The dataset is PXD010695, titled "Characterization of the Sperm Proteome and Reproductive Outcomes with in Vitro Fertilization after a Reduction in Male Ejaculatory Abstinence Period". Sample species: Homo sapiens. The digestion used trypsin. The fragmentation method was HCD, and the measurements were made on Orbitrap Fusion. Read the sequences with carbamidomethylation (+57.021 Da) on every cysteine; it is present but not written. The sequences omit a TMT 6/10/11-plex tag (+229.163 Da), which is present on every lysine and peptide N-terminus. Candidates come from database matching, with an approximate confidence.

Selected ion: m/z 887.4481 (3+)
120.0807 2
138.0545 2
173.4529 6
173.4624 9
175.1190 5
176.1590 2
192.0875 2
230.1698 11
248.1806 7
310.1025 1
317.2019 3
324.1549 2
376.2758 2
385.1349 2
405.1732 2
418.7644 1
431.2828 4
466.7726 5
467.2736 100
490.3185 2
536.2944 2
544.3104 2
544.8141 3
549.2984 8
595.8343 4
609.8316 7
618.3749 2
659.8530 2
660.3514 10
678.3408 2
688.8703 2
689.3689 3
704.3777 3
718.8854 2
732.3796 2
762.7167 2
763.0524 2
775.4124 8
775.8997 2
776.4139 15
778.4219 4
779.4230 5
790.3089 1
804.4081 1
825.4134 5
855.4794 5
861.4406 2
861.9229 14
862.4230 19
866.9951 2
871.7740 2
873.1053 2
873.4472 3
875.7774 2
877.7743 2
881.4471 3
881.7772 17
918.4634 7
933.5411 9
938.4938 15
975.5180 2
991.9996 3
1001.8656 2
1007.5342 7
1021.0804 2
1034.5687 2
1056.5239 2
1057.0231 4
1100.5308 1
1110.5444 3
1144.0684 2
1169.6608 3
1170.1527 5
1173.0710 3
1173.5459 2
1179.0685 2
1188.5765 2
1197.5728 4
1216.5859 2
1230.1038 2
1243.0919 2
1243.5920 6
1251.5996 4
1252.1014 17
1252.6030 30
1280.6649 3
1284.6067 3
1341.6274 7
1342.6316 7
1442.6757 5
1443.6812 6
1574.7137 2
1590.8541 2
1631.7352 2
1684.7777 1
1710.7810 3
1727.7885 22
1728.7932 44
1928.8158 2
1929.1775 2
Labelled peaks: 175.1190 y1 +R | 549.2984 y5 | 678.3408 y6 +E | 825.4134 y7 +F | 938.4938 y8 +I | 1110.5444 y10 +GD | 1197.5728 y11 +S | 1284.6067 y12 +S | 1341.6274 y13 +G | 1442.6757 y14 +T | 1727.7885 y17 +PGM | 1100.5308 y19++ +KD | 317.2019 b1 +S | 933.5411 b5 | 467.2736 b5++ | 544.3104 b7++ +PG | 609.8316 b8++ +M | 660.3514 b9++ +T | 688.8703 b10++ +G | 732.3796 b11++ +S | 775.8997 b12++ +S | 804.4081 b13++ +G | 861.9229 b14++ +D | 918.4634 b15++ +I | 991.9996 b16++ +F | 1056.5239 b17++ +E | 881.4471 precursor-H2O+++ | 881.7772 precursor-NH3+++ | 120.0807 imm F | 230.1698 tag ion | 689.3689 b10++ isotope | 862.4230 b14++ isotope | 1057.0231 b17++ isotope | 1342.6316 y13 isotope | 1443.6812 y14 isotope | 1728.7932 y17 isotope
Putative peptide: SGSKDPGMTGSSGDIFESSSLR
Assignment confidence: almost certain
PTMs: only the fixed ones
Calculated mass: 2659.3165 Da
Precursor mass error: +2.2 ppm
Cleavages seen: 15 of 21
Protein: Rho GTPase-activating protein 6 (ARHGAP6, O43182)
Residues the ladder does not order: G2-S3, K4-D5, P6-G7, S18-L21